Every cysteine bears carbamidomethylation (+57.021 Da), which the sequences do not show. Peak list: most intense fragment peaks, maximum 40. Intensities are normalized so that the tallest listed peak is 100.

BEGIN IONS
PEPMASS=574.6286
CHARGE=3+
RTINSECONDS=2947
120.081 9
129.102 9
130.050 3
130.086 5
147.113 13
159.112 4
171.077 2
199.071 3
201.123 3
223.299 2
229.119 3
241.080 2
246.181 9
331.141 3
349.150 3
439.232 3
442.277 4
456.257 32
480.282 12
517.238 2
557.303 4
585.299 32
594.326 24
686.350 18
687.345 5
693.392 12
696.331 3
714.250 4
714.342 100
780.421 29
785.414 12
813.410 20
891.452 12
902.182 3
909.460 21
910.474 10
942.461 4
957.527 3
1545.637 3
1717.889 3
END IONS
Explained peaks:
imm F 120.08
y1-H2O 129.10
y1-NH3 130.09
y1 147.11
int EV-CO 201.12
int EV 229.12
y2 246.18
int NSF-H2O 331.14
int NSF 349.15
b4-NH3 439.23
b4 456.26
y4 480.28
a5 557.30
b5 585.30
y5 594.33
a6 686.35
y6 693.39
b6-H2O 696.33
b6 714.34
y7 780.42
a7 785.41
b7 813.41
y8-H2O 891.45
y8 909.46
b8 942.46
Peptide call: RLADEEVESVNSFVK
Confidence: very strong, 99%
Chemical formula: C74H120N20O27
Calculated monoisotopic mass: 1720.8632 Da
Error: +0.5 ppm
Matched intensity: 88%
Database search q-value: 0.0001
Measured neutral mass: 1720.864 Da

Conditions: The sample: organism: Helicobacter pylori. Peptides were produced with trypsin as the protease.